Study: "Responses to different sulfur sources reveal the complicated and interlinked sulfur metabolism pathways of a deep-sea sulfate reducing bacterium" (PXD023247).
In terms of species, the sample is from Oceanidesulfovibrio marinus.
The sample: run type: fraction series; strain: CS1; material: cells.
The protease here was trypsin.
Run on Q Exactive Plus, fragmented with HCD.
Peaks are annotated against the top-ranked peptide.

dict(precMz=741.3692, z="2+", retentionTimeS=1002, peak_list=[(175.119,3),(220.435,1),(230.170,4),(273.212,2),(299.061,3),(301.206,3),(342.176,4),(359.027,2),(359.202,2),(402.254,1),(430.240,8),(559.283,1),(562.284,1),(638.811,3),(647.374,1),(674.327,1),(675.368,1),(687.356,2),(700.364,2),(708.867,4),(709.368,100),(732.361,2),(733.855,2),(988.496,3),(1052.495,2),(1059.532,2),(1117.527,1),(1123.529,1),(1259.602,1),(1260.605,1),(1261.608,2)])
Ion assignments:
y1: 175.12
whole tag: 230.17
a1: 273.21
b1: 301.21
y3-NH3: 342.18
y3: 359.20
b2: 402.25
y4: 430.24
y5: 559.28
b3: 562.28
a4: 647.37
b4: 675.37
parent-CH4SO^2+: 709.37
parent-H2O^2+: 732.36
b7-CH4SO: 988.50
b7: 1052.50
b8-CH4SO: 1059.53
y10-CH4SO: 1117.53
b8: 1123.53
Proposed sequence: [TMT6plex]-ATC[Carbamidomethyl]LM[Oxidation]TEAPSR
Confidence in the match: 99%
Modifications: a TMT 6/10/11-plex tag on the N-terminus, carbamidomethylation on C3 and oxidation on M5 | Molecular formula: C57[13C]4H105N16[15N]O21S2 | Share of listed intensity explained: 85% | Source protein: Aspartate--tRNA(Asp/Asn) ligase (aspS, A0A6P1ZJT6) | Position in protein: 582-592 | Neutral mass: 1480.724 Da | Residues the ladder does not order: M5-T6, P9-S10